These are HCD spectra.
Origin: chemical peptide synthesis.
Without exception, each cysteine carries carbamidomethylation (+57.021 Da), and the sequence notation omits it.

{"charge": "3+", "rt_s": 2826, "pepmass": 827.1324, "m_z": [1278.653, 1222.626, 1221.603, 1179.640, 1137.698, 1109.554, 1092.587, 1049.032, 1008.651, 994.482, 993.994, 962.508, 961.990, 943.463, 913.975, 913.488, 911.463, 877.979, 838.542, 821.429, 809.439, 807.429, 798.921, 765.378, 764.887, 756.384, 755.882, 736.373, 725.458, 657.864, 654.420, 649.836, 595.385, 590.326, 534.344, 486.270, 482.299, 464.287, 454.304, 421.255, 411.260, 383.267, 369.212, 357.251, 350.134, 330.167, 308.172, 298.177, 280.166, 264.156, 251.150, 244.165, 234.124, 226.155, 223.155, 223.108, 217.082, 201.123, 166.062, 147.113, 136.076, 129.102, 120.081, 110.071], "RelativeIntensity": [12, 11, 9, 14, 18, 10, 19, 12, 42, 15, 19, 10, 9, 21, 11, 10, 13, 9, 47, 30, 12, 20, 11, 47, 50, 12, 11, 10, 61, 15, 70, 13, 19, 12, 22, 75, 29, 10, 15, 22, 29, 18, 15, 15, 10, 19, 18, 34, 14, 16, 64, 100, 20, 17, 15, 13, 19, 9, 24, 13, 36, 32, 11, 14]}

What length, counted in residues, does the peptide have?
It contains 23 residues.

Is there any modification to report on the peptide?
No, there is none to report.

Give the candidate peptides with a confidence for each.
IHGLLKTEAESYEGLLAPSLIPK 0.99

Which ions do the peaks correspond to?
147.113,y(1)
244.165,y(2)
357.251,y(3)
654.420,y(6)
725.458,y(7)
838.542,y(8)
1008.651,y(10)
1137.698,y(11)
251.150,b(2)
308.172,b(3)
421.255,b(4)
534.344,b(5)
1179.640,b(11)
590.326,b(11) 2+
736.373,b(13) 2+
764.887,b(14) 2+
821.429,b(15) 2+
877.979,b(16) 2+
913.488,b(17) 2+
129.102,y(1)-H2O
226.155,y(2)-H2O
411.260,y(8)-NH3 2+
755.882,b(14)-H2O 2+
756.384,b(14)-NH3 2+
223.155,a(2)
201.123,internal SL
217.082,internal ES
280.166,internal PSL-H2O
298.177,internal PSL
350.134,internal YEG
369.212,internal LAPS
110.071,immonium H
136.076,immonium Y